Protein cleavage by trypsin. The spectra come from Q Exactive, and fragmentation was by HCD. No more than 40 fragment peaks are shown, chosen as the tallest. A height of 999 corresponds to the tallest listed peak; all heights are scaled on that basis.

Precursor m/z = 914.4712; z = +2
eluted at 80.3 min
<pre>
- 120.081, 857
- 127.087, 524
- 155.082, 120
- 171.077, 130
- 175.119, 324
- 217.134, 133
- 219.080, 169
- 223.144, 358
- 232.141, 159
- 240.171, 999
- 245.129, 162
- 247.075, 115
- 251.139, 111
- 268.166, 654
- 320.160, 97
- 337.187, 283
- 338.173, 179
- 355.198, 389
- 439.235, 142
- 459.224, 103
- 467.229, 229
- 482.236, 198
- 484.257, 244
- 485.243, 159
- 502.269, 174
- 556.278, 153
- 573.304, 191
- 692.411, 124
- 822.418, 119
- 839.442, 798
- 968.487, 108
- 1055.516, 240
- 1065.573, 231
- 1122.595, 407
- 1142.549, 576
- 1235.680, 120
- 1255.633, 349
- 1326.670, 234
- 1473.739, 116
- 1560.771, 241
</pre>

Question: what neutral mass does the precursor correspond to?
In daltons, 1826.928, from (m/z − 1.00728) × 2.

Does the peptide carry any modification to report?
Yes, record an acetaldehyde adduct on the N-terminus.

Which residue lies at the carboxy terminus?
Residue: arginine (R).

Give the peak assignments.
240.171 a2 | 120.081 imm F | 839.442 y7 | 268.166 b2 | 1142.549 y10 | 127.087 a1 | 355.198 b3 | 1255.633 y11 | 175.119 y1 | 337.187 b3-H2O | 484.257 b4-H2O | 1560.771 y14 | 1055.516 y9 | 1326.670 y12 | 482.236 y4 | 573.304 b5 | 338.173 b3-NH3 | 502.269 b4 | 245.129 int. PF | 485.243 b4-NH3 | 556.278 b5-NH3 | 217.134 int. PF-CO | 155.082 b1 | 822.418 y7-NH3 | 1473.739 y13 | 251.139 b2-NH3 | 968.487 y8

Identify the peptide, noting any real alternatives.
[+26.0157]-QLSFALSSEPFLGSYR
ID confidence: strong

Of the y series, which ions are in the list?
y1, y4, y7, y8, y9, y10, y11, y12, y13 and y14.

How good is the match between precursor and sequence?
Using the theoretical m/z of 914.4674, one obtains an error of +4.1 ppm.

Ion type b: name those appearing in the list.
b1, b2, b3, b4 and b5.

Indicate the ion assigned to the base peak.
m/z 240.171 is due to a2, that is, the first 2 residues (QL), charge 1+, minus CO.